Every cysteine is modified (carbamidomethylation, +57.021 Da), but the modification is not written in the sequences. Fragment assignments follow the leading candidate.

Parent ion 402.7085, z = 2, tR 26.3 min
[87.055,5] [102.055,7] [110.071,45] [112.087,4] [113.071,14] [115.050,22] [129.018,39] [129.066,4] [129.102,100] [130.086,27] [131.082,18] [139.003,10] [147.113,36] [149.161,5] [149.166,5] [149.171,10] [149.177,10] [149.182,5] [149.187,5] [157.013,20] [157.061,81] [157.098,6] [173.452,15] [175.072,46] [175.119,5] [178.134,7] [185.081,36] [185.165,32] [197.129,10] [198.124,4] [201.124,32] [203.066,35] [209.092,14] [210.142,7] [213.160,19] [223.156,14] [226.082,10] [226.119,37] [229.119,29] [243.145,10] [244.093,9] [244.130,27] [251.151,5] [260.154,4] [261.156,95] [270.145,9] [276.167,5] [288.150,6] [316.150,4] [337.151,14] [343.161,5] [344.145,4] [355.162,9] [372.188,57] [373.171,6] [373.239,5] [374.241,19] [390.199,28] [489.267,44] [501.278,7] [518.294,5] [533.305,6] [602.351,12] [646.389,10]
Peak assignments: 87.055 N immonium, 102.055 E immonium, 129.102 y(1)-H2O, 130.086 y(1)-NH3, 147.113 y(1), 175.072 a(2), 203.066 b(2), 243.145 y(2)-H2O, 244.130 y(2)-NH3, 261.156 y(2), 316.150 b(3), 343.161 int(VEN), 372.188 y(3)-H2O, 373.171 y(3)-NH3, 390.199 y(3), 489.267 y(4), 602.351 y(5)
Peptide matches: {"SDIVENK": "99%"}
Calculated monoisotopic mass: 803.4025 Da | Error: -0.1 ppm | Bond coverage: 5 of 6 | Organism: Fusobacterium nucleatum | Order taken from the database: S1-D2

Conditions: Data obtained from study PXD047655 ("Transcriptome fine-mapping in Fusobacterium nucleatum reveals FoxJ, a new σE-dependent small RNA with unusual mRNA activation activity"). The biological material was derived from Fusobacterium nucleatum subsp. nucleatum ATCC 23726. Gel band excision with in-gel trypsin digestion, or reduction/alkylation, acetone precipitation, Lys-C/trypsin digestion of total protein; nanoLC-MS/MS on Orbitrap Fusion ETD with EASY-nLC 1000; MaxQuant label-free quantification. Sample conditions: strain: ATCC 23726; material: cells; genome: NZ_CP028109.1. Proteins were proteolysed with trypsin. Spectra were acquired by HCD fragmentation; the instrument was Orbitrap Fusion.